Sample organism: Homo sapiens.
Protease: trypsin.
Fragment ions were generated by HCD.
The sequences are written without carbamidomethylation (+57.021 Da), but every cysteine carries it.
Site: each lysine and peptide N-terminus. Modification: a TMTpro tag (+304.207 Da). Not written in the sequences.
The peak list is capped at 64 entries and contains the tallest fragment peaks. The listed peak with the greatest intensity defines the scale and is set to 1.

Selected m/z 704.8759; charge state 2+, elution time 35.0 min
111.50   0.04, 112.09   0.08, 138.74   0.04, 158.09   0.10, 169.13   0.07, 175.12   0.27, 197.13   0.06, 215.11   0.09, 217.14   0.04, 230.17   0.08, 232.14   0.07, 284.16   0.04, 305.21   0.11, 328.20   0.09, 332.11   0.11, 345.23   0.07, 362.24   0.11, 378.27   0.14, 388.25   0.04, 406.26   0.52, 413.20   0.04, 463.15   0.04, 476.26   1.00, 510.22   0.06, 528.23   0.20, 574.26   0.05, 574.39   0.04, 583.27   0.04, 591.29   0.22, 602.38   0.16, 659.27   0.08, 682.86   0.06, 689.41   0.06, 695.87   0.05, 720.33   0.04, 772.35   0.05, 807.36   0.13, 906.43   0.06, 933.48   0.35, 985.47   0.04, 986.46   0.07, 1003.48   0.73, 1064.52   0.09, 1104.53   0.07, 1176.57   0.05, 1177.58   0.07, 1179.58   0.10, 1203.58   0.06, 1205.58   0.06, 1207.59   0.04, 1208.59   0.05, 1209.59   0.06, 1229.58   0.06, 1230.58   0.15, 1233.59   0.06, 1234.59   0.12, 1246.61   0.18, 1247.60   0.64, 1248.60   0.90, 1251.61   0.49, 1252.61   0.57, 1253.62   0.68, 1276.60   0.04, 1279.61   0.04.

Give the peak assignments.
y1 +R 175.12
y2 +G 232.14
y3 +L 345.23
y4 +M 476.26
y5 +D 591.29
y6 +E 720.33
y7 +S 807.36
y8 +V 906.43
y9 +P 1003.48
b1 +T 406.26
b3 +PV 602.38
b4 +S 689.41
b6 +ED 933.48
b7 +M 1064.52
y1-NH3 158.09
y2-NH3 215.11
y3-NH3 328.20
y5-NH3 574.26
y9-H2O 985.47
y9-NH3 986.46
a1 378.27
a3 574.39
precursor-H2O^2 695.87
PV-CO internal 169.13
PV internal 197.13
PVS internal 284.16
SED internal 332.11
PVSE internal 413.20
SEDM internal 463.15
PVSED internal 528.23
PVSEDM internal 659.27
imm R-NH3 112.09
intact tag 305.21

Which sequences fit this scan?
TPVSEDMLGR 99%

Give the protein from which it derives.
V-type proton ATPase subunit B, kidney isoform (ATP6V1B1, P15313), residues 115 to 124 (other genes whose proteins hold it: 1).